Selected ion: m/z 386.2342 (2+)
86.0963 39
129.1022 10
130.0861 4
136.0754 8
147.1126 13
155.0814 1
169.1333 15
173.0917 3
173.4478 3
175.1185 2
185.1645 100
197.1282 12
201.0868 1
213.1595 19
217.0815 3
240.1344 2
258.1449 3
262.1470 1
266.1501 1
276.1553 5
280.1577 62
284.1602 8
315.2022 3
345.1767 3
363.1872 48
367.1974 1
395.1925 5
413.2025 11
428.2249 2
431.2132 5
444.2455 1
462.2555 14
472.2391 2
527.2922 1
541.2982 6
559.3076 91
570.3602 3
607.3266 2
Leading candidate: VIPVSEK (0.99)
PTMs: none | Molecular formula: C35H62N8O11 | Explained intensity: 91% | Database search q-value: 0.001 | Observed mass: 770.454 Da | Stretches of unproven order: V1-I2
Fragment annotation: y1 = 147.1126; y2 = 276.1553; y3 = 363.1872; y4 = 462.2555; y5 = 559.3076; y5²⁺ = 280.1577; b2 = 213.1595; y1-H2O = 129.1022; y1-NH3 = 130.0861; y2-H2O = 258.1449; y3-H2O = 345.1767; y4-H2O = 444.2455; y5-H2O = 541.2982; a2 = 185.1645; internal-PV-CO = 169.1333; internal-PV = 197.1282; internal-SE = 217.0815; internal-PVS-H2O = 266.1501; internal-PVS = 284.1602; internal-PVSE = 413.2025; immonium L/I = 86.0963

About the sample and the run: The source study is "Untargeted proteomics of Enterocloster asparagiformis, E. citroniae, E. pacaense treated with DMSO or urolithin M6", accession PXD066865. Sample details: material: cell lysate; treatment: vehicle (DMSO); time: 4 h. Proteolysis: trypsin. Analysis was carried out on Orbitrap Fusion.